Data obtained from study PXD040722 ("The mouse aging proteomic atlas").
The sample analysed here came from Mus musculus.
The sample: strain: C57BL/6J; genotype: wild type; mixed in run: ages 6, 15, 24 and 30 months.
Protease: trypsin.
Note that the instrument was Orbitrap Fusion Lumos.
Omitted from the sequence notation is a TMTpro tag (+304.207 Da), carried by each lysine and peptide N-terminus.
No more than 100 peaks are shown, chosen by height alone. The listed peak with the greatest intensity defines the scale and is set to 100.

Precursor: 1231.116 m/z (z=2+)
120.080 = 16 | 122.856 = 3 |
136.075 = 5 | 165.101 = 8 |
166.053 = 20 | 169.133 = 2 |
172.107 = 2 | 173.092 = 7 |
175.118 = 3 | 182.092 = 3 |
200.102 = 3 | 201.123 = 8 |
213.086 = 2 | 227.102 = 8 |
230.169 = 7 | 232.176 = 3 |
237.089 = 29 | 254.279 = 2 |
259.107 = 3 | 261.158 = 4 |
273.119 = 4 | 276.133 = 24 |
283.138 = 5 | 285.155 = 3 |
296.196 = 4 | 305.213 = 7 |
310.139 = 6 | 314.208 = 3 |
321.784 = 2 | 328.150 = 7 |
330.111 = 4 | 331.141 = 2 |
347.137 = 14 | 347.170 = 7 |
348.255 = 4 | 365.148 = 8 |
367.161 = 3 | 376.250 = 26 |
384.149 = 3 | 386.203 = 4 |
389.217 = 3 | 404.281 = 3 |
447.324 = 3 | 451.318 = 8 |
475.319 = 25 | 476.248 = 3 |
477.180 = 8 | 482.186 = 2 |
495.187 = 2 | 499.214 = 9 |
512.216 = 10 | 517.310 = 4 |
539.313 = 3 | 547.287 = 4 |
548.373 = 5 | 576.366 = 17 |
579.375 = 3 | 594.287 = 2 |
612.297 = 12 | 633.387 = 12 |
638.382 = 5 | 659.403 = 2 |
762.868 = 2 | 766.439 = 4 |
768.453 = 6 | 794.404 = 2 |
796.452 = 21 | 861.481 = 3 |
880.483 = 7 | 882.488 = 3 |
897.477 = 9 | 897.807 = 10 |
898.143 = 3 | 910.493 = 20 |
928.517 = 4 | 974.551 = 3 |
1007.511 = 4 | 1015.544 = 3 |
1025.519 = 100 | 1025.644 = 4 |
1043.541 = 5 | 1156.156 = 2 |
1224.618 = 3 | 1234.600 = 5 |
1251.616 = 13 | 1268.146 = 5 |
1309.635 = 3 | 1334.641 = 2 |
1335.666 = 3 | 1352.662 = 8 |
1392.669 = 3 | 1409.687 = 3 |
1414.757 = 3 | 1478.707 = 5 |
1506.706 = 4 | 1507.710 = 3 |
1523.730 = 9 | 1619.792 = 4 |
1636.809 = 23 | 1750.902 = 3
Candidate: AVTGYNDPETGNIISLFQAM[Oxidation]
Confidence in the match: 99%
Molecular formula: C102[13C]7H170N24[15N]2O36S
Share of listed intensity explained: 74%
Cleavages seen: 16 of 19
Protein match: Desmoplakin (Dsp, E9Q557)
Location: 2347-2366
Neutral mass: 2460.217 Da
Termini: one end was not made by the enzyme
Fragment matches: 120.08 F immonium; 136.08 Y immonium; 166.05 y1; 172.11 internal QA-28; 173.09 y2-64; 200.10 internal QA; 201.12 internal VT; 213.09 internal DP; 227.10 internal PE; 237.09 y2; 261.16 internal LF; 273.12 internal TGN; 276.13 internal FQ; 285.16 internal GNI; 296.20 internal IIS-18; 305.21 intact tag; 310.14 internal PET-18; 314.21 internal IIS; 328.15 internal PET; 347.14 y3-18; 347.17 internal FQA; 348.26 a1; 365.15 y3; 376.25 b1; 386.20 internal TGNI; 389.22 internal LFQ; 447.32 a2; 475.32 b2; 476.25 internal SLFQ; 495.19 y4-17; 499.21 internal PETGN; 512.22 y4; 548.37 a3; 576.37 b3; 612.30 internal PETGNI; 633.39 b4; 768.45 a5; 796.45 b5; 910.49 b6; 1007.51 b7-18; 1025.52 b7; 1251.62 b9; 1334.64 b10-18; 1352.66 b10; 1409.69 b11; 1506.71 b12-17; 1507.71 b12-17+i; 1523.73 b12; 1619.79 b13-17; 1636.81 b13